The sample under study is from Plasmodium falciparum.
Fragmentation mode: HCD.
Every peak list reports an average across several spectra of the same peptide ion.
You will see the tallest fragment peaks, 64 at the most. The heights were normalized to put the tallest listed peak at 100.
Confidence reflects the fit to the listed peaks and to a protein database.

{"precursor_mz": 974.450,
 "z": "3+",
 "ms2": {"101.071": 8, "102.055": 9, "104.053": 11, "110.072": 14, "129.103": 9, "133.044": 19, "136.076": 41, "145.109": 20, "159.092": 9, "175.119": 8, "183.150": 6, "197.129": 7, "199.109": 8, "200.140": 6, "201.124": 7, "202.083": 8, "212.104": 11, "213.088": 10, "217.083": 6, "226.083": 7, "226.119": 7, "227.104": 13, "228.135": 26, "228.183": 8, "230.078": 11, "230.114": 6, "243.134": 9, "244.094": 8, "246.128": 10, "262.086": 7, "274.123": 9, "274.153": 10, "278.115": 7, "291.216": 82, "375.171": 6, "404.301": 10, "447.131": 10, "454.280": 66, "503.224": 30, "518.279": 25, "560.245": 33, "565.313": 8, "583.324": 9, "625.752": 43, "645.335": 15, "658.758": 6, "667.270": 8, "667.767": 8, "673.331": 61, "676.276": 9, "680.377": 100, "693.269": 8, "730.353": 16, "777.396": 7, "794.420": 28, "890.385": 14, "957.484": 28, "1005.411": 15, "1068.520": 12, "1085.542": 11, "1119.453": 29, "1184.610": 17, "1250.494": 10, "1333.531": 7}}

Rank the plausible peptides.
(itraq4)-ENDGIGC(cam)DNMTC(cam)LIVQYNPEYK(itraq4) (99%)

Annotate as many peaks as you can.
101.07 imm. Q, 102.06 imm. E, 104.05 imm. M, 133.04 imm. C(cam), 136.08 imm. Y, 145.11 tag ion, 199.11 int. PE-CO, 200.14 int. VQ-CO, 202.08 int. ND-CO, 212.10 int. NP, 227.10 int. PE, 228.14 int. VQ, 230.08 int. ND, 246.13 int. C(cam)L-CO, 262.09 int. TC(cam), 274.12 int. C(cam)L, 274.15 b1, 278.12 int. YN, 291.22 y1, 375.17 int. TC(cam)L, 447.13 int. GC(cam)DN, 454.28 y2, 503.22 b3, 560.25 b4, 565.31 y3-H2O, 583.32 y3, 645.34 a5, 673.33 b5, 680.38 y4, 730.35 b6, 777.40 y5-NH3, 794.42 y5, 890.39 b7, 957.48 y6, 1005.41 b8, 1068.52 y7-NH3, 1085.54 y7, 1119.45 b9, 1184.61 y8, 1250.49 b10, 1333.53 b11-H2O

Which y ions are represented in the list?
y1, y2, y3, y4, y5, y6, y7 and y8.